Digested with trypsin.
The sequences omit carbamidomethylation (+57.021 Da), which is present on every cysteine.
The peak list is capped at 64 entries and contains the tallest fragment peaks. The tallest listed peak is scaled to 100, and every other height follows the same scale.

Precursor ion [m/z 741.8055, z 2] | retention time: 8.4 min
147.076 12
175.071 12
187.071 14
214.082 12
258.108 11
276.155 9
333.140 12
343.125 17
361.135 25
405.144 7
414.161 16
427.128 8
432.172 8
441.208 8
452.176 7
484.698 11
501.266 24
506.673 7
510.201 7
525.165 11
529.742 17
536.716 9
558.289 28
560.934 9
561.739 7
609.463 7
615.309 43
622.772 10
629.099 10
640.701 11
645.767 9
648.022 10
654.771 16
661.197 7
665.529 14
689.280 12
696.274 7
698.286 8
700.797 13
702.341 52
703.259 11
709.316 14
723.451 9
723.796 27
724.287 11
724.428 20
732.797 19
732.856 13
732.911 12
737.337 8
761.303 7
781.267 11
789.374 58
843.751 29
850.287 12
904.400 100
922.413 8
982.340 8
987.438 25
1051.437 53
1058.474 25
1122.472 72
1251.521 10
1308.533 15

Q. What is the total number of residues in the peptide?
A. It has 15 residues.

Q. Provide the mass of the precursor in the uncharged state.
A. 1481.596 Da [(m/z − 1.00728) × 2].

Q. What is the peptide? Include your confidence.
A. SSGEAM(ox)DSSGGPQEK
How sure: 99%

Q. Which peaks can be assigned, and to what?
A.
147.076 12 a2
175.071 12 b2
187.071 14 internal GE
214.082 12 b3-H2O
258.108 11 internal QE
276.155 9 y2
333.140 12 a4
343.125 17 b4-H2O
361.135 25 b4
405.144 7 internal GEAM(ox)
414.161 16 b5-H2O
427.128 8 ?
432.172 8 b5
441.208 8 ?
452.176 7 ?
484.698 11 ?
501.266 24 y4
506.673 7 ?
510.201 7 ?
525.165 11 ?
529.742 17 y11-CH4SO++
536.716 9 ?
558.289 28 y5
560.934 9 ?
561.739 7 y11++
609.463 7 ?
615.309 43 y6
622.772 10 y13-CH4SO++
629.099 10 ?
640.701 11 ?
645.767 9 y13-H2O++
648.022 10 ?
654.771 16 y13++
661.197 7 ?
665.529 14 ?
689.280 12 y14-H2O++
696.274 7 ?
698.286 8 y14++
700.797 13 ?
702.341 52 y7
703.259 11 ?
709.316 14 ?
723.451 9 ?
723.796 27 ?
724.287 11 ?
724.428 20 ?
732.797 19 p-H2O++
732.856 13 ?
732.911 12 ?
737.337 8 ?
761.303 7 ?
781.267 11 b8
789.374 58 y8
843.751 29 ?
850.287 12 b9-H2O
904.400 100 y9
922.413 8 ?
982.340 8 b11
987.438 25 y10-CH4SO
1051.437 53 y10
1058.474 25 y11-CH4SO
1122.472 72 y11
1251.521 10 y12
1308.533 15 y13

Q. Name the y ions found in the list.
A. y2, y4, y5, y6, y7, y8, y9, y10, y11, y12, y13 and y14.

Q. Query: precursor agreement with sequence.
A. Error in ppm: +1.6 (calculated m/z 741.8043).

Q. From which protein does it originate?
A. Uncharacterized protein (TGME49_245560, S8G005), residues 924 to 938.